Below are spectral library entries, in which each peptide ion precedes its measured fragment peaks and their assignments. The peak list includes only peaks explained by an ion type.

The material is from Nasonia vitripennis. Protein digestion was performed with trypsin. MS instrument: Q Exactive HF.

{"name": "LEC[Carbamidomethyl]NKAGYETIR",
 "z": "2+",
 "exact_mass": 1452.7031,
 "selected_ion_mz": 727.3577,
 "peak_list": {"102.056": [67, "imm(E)"], "133.042": [137, "imm(C(cam))"], "136.075": [110, "imm(Y)"], "175.118": [334, "y1"], "215.139": [260, "a2"], "243.136": [258, "b2"], "389.247": [80, "y3"], "403.168": [130, "b3"], "526.275": [79, "y9^2"], "597.782": [96, "y10-NH3^2"], "606.297": [434, "y10^2"], "661.808": [113, "y11-H2O^2"], "663.337": [317, "y5-H2O"], "716.337": [83, "b6"], "718.848": [105, "parent-NH3^2"], "738.379": [756, "y6"], "809.417": [999, "y7"], "937.492": [273, "y8"], "1051.550": [286, "y9"], "1211.573": [247, "y10"]}}
Confidence in the match: 99%

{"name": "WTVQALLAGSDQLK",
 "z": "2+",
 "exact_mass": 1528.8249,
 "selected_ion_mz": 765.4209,
 "peak_list": {"129.102": [150, "y1-H2O"], "147.113": [105, "y1"], "159.091": [550, "imm(W)"], "173.128": [184, "int. TV-CO"], "200.103": [78, "int. QA"], "201.123": [173, "int. TV"], "228.134": [154, "int. VQ"], "260.139": [180, "a2"], "260.196": [92, "y2"], "270.123": [694, "b2-H2O"], "288.134": [447, "b2"], "299.171": [159, "int. VQA"], "311.171": [66, "int. TVQ-H2O"], "313.186": [79, "int. QAL"], "329.182": [101, "int. TVQ"], "369.191": [385, "b3-H2O"], "371.229": [75, "y3-NH3"], "388.254": [136, "y3"], "400.217": [97, "int. TVQA"], "498.233": [122, "b4-NH3"], "503.282": [91, "y4"], "515.261": [72, "b4"], "568.288": [76, "b5-H2O"], "569.272": [149, "b5-NH3"], "586.299": [92, "b5"], "590.317": [132, "y5"], "647.334": [823, "y6"], "681.369": [84, "b6-H2O"], "699.375": [84, "b6"], "718.372": [999, "y7"], "831.455": [928, "y8"], "944.539": [705, "y9"], "1015.578": [791, "y10"], "1125.623": [86, "y11-H2O"], "1126.611": [291, "y11-NH3"], "1143.634": [487, "y11"], "1242.702": [372, "y12"], "1343.761": [149, "y13"]}}
Confidence in the match: 99%

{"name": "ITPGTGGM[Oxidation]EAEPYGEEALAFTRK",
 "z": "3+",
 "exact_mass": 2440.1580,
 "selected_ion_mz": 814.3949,
 "peak_list": {"187.072": [113, "int. GE"], "187.144": [405, "a2"], "215.139": [250, "b2"], "256.129": [104, "int. TPG"], "316.114": [78, "int. GEE"], "318.145": [80, "int. PYG"], "368.229": [77, "y6^2"], "403.747": [103, "y7^2"], "404.258": [154, "y3"], "447.186": [232, "int. EPYG"], "468.266": [77, "y8^2"], "517.207": [54, "int. PGTGGM[Oxidation]"], "551.330": [405, "y4"], "561.300": [113, "y10^2"], "576.230": [233, "int. PYGEE"], "622.367": [792, "y5"], "691.360": [488, "y12^2"], "735.452": [471, "y6"], "743.017": [999, "y21^3"], "776.695": [67, "y22^3"], "791.400": [56, "y14^2"], "806.489": [393, "y7"], "935.529": [228, "y8"], "986.457": [144, "y18^2"], "1036.976": [60, "y19^2"], "1042.459": [54, "b11-H2O"], "1064.574": [103, "y9"], "1065.506": [128, "y20^2"], "1082.025": [226, "y21-CH4SO^2"], "1105.013": [58, "y21-H2O^2"], "1114.024": [556, "y21^2"], "1121.595": [334, "y10"], "1284.665": [109, "y11"], "1381.714": [421, "y12"], "1510.746": [56, "y13"]}}
Confidence in the match: 99%

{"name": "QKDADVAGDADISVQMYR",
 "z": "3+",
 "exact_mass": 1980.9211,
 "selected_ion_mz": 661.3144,
 "peak_list": {"159.113": [67, "int. SV-CO"], "173.055": [47, "int. GD"], "173.129": [49, "int. IS-CO"], "175.119": [217, "y1"], "183.113": [70, "int. IS-H2O"], "187.071": [59, "int. DA"], "187.107": [68, "int. SV"], "201.123": [127, "int. IS"], "228.134": [208, "int. VQ"], "235.115": [49, "y3^2"], "240.133": [50, "b2-NH3"], "244.092": [100, "int. AGD"], "302.098": [54, "int. DAD"], "338.181": [88, "y2"], "359.119": [69, "int. GDAD"], "426.199": [50, "b4-NH3"], "441.700": [67, "b9-H2O^2"], "450.707": [69, "b9^2"], "469.220": [164, "y3"], "534.734": [62, "b11-H2O^2"], "540.241": [50, "b5-H2O"], "541.226": [70, "b5-NH3"], "543.737": [62, "b11^2"], "558.247": [51, "b5"], "597.280": [408, "y4"], "639.311": [72, "b6-H2O"], "640.294": [134, "b6-NH3"], "657.320": [70, "b6"], "696.348": [353, "y5"], "710.347": [87, "b7-H2O"], "711.333": [105, "b7-NH3"], "728.357": [49, "b7"], "761.361": [300, "y14-H2O^2"], "766.350": [60, "y6-NH3"], "783.380": [999, "y6"], "883.382": [59, "b9-NH3"], "896.465": [232, "y7"], "900.406": [53, "b9"], "1011.493": [280, "y8"], "1068.463": [81, "b11-H2O"], "1069.453": [138, "b11-NH3"], "1082.526": [82, "y9"], "1086.466": [189, "b11"]}}
Confidence in the match: 99%